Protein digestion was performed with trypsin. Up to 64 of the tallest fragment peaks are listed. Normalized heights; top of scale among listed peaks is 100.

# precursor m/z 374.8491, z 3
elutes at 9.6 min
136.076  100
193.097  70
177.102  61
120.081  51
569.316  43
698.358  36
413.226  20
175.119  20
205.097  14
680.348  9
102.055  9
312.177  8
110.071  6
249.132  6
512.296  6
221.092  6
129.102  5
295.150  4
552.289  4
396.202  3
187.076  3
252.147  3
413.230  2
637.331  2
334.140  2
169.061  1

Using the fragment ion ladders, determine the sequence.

Precursor record: m/z 374.8491 | charge 3+ | neutral mass 1121.525 Da.

y ladder as read from the C-terminus, with water plus a proton (19.018) as the base:
y1 175.119: +156.101 = R
y2 312.177: +137.058 = H
y3 413.226: +101.049 = T
y4 512.296: +99.070 = V
y5 569.316: +57.020 = G
y6 698.358: +129.042 = E
Taking the last y ion from MH+ leaves 424.17 = a gap (residues unknown)

What the steps support is (424.17 Da)EGVTHR; they leave the rest open.

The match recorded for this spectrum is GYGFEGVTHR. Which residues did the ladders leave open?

424.17 = GYGF (calculated 424.175)
The peptide's calculated mass is 1121.525 Da.

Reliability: confident
Annotation:
immonium E: 102.055
immonium H: 110.071
immonium F: 120.081
immonium Y: 136.076
y1: 175.119
internal GF-CO: 177.102
a2: 193.097
internal GF: 205.097
b2: 221.092
y2-NH3: 295.150
y2: 312.177
internal GFE: 334.140
y3-NH3: 396.202
y3: 413.226
y4: 512.296
y5-NH3: 552.289
y5: 569.316
y6-H2O: 680.348
y6: 698.358